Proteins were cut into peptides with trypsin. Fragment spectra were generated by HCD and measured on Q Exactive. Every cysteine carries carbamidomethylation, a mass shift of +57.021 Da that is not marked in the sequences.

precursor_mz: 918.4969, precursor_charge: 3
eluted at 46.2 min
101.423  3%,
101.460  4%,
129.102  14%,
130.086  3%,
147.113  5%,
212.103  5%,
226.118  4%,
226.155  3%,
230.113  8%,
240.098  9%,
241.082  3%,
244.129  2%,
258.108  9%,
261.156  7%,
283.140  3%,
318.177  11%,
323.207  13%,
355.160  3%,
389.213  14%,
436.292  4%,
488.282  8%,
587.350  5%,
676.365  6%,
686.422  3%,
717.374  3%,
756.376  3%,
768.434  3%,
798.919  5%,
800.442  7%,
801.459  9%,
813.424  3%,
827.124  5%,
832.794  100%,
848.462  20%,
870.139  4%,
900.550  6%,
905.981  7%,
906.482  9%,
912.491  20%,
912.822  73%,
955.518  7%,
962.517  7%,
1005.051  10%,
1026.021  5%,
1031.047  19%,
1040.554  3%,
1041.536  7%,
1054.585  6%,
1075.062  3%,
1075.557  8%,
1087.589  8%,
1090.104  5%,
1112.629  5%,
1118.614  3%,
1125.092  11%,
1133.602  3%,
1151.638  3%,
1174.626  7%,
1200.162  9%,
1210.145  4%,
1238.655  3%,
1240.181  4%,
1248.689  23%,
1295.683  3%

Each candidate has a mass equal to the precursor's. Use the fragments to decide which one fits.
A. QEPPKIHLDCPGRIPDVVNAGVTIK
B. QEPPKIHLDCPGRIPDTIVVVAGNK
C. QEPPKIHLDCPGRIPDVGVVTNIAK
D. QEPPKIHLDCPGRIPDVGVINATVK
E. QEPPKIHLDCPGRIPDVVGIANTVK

Option: B; peptide: QEPPKIHLDCPGRIPDTIVVVAGNK. The number of matched b and y ions is 14 for A, 20 for B, 14 for C, 14 for D and 14 for E.

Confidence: firm
Annotated peaks: 129.10 y1-H2O | 130.09 y1-NH3 | 147.11 y1 | 226.16 int. PK | 230.11 a2 | 240.10 b2-H2O | 241.08 b2-NH3 | 244.13 y2-NH3 | 258.11 b2 | 261.16 y2 | 318.18 y3 | 323.21 int. PPK | 355.16 b3 | 389.21 y4 | 436.29 int. PPKI | 488.28 y5 | 587.35 y6 | 676.37 b6-NH3 | 686.42 y7 | 756.38 b13-NH3++ | 800.44 y22+++ | 813.42 b7-NH3 | 832.79 y23+++ | 848.46 y16++ | 900.55 y9 | 905.98 y17++ | 906.48 y17++ M+1 | 912.49 parent-H2O+++ | 912.82 parent-NH3+++ | 962.52 y18++ | 1026.02 b18-NH3++ | 1031.05 y19++ | 1040.55 b9-H2O | 1041.54 b9-NH3 | 1075.06 b19-H2O++ | 1075.56 b19-NH3++ | 1087.59 y20++ | 1112.63 y11 | 1125.09 b20-NH3++ | 1133.60 b20++ | 1151.64 y21++ | 1174.63 b21-NH3++ | 1200.16 y22++ | 1210.15 b22-NH3++ | 1238.66 b23-NH3++ | 1240.18 y23-NH3++ | 1248.69 y23++ | 1295.68 b24-NH3++